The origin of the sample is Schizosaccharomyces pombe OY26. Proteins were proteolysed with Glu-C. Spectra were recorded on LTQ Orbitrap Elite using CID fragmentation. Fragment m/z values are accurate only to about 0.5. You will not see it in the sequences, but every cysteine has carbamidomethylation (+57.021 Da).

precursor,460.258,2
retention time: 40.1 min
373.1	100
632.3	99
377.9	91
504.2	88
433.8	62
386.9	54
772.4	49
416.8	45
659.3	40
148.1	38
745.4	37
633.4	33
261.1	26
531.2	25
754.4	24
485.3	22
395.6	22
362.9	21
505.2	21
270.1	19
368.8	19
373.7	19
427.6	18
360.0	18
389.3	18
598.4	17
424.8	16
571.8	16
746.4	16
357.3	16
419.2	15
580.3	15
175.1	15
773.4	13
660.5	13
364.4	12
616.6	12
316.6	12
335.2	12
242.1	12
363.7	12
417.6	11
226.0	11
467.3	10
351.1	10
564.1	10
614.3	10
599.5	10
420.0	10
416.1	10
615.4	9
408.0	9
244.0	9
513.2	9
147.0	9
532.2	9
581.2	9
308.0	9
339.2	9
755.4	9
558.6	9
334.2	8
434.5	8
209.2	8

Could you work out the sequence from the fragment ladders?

The precursor m/z of 460.258 at charge 2+ translates to a neutral mass of 918.501 Da.

y-ion ladder, read starting at the C-terminus, from H2O plus a proton (19.018):
y1 148.1: +129.1 = E
y2 261.1: +113.0 = L/I
y3 389.3: +128.2 = K/Q
y4 504.2: +114.9 = D
y5 632.3: +128.1 = K/Q
y6 745.4: +113.1 = L/I
Step from the final y ion to the whole peptide (MH+): 174.1 = maybe S + S

b fragments, read from the N-terminus, starting with one proton (1.007):
b2 175.1: +174.1 = maybe S + S
b? 531.2: +356.1 = a stretch of undetermined residues
b? 659.3: +128.1 = K/Q
b? 772.4: +113.1 = L/I
Step from the last b ion to MH+ less water: 129.1 = E

Putting the steps together: [174.1]L(K/Q)D(K/Q)LE. This is not a full sequence. L stands for leucine or isoleucine, which have the same mass.

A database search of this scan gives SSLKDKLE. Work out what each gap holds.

Gap 174.1 -> SS (174.064)
Calculated mass 918.502 Da; observed 918.501 Da.

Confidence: 99%
Assigned peaks: 147.0 a_2, 148.1 y_1, 175.1 b_2, 261.1 y_2, 270.1 b_3-H2O, 316.6 y_5^2+, 386.9 b_7^2+, 389.3 y_3, 416.8 y_7^2+, 504.2 y_4, 505.2 y_4 13C, 513.2 b_5-H2O, 531.2 b_5, 532.2 b_5 13C, 614.3 y_5-H2O, 632.3 y_5, 633.4 y_5 13C, 659.3 b_6, 660.5 b_6 13C, 745.4 y_6, 746.4 y_6 13C, 754.4 b_7-H2O, 772.4 b_7, 773.4 b_7 13C